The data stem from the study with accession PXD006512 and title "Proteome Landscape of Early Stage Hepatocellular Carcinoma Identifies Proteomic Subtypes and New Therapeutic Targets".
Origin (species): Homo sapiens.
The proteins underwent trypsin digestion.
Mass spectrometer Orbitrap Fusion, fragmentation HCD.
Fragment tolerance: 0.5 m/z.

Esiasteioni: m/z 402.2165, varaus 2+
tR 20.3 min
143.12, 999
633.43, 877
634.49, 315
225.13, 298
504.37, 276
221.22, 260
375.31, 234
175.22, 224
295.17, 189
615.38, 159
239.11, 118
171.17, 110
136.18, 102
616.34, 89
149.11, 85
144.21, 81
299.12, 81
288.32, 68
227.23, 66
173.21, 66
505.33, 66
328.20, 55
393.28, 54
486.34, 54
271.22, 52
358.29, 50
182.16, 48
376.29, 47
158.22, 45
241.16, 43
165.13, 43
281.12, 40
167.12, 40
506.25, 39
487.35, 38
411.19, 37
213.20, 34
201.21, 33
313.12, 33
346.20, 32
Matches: {"GIEESLR": 0.95}
Formula: C33H58N10O13; Theoretical neutral mass: 802.4185 Da; Mass error: -0.0 ppm; Explained intensity: 66%; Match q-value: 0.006; Source protein: Hydroxyacyl-coenzyme A dehydrogenase, mitochondrial (HADH, Q16836); Measured neutral mass: 802.418 Da; Residues the ladder does not order: G1-I2
Peaks accounted for: 143.12 a2; 158.22 y1-NH3; 171.17 b2; 175.22 y1; 271.22 y2-NH3; 288.32 y2; 358.29 y3-NH3; 375.31 y3; 376.29 y3 M+1; 393.28 p-H2O++; 411.19 b4-H2O; 486.34 y4-H2O; 504.37 y4; 505.33 y4 M+1; 615.38 y5-H2O; 633.43 y5; 634.49 y5 M+1